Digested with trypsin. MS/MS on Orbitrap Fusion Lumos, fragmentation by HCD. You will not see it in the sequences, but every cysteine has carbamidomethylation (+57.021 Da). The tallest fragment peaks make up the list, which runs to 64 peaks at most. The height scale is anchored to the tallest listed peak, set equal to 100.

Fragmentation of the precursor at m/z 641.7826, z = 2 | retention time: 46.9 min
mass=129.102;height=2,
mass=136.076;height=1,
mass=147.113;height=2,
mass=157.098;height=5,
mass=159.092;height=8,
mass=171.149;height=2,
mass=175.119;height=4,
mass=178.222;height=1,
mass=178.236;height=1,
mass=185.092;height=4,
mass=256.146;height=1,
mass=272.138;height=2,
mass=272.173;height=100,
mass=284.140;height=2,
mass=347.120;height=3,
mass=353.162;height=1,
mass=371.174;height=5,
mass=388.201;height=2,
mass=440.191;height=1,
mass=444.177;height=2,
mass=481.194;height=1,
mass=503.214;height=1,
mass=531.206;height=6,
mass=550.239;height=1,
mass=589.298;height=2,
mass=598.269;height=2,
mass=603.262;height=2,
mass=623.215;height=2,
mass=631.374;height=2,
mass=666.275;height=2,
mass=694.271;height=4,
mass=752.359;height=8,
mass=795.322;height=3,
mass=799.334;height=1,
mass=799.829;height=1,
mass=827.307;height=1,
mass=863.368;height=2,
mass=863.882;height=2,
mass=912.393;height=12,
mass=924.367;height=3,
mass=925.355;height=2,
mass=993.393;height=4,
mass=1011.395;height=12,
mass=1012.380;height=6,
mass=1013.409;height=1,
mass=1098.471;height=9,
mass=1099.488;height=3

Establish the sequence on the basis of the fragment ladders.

Precursor m/z 641.7826 at 2+ works out to 1281.551 Da neutral mass.

The y series goes from the C-terminus, and its starting value is water plus a proton (19.018):
y1 175.119: +156.101 = R
y2 272.173: +97.054 = P
y ion 589.298: +317.125 = tentatively M + W, order unknown
y ion 752.359: +163.061 = Y
y ion 912.393: +160.034 = C(+57.02)
y ion 1098.471: +186.078 = W
The whole peptide (MH+) lies 184.09 above the last y ion, matching tentatively P + S, order unknown

b-ion ladder, read starting at the N-terminus, from a single proton (1.007):
b2 185.092: +184.085 = tentatively P + S, order unknown
b3 371.174: +186.082 = W
b4 531.206: +160.032 = C(+57.02)
b5 694.271: +163.065 = Y
b6 795.322: +101.051 = T
b8 1011.395: +216.073 = tentatively D + T, or E + S, order unknown
What remains between the final b ion and the whole peptide (MH+, less water)? 253.15 = tentatively P + R, order unknown

Sequence with mass gaps: <184.085>WCYT<216.073>PR.

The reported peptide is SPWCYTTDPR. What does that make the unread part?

SP accounts for the 184.085 gap (calc. 184.085).
TD accounts for the 216.073 gap (calc. 216.075).
Calculated mass 1281.545 Da; observed 1281.551 Da.

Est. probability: 0.99
Annotation: 272.173 is y2, 1011.395 is b8, 912.393 is y7, 1098.471 is y8, 159.092 is imm(W), 752.359 is y6, 531.206 is b4, 157.098 is a2, 371.174 is b3, 175.119 is y1, 993.393 is b8-H2O, 185.092 is b2, 694.271 is b5, 347.120 is int(WC), 795.322 is b6, 589.298 is y5, 598.269 is y9(2+), 666.275 is a5, 284.140 is int(PW), 256.146 is int(PW-CO), 503.214 is a4, 481.194 is int(YTTD), 136.076 is imm(Y), 353.162 is b3-H2O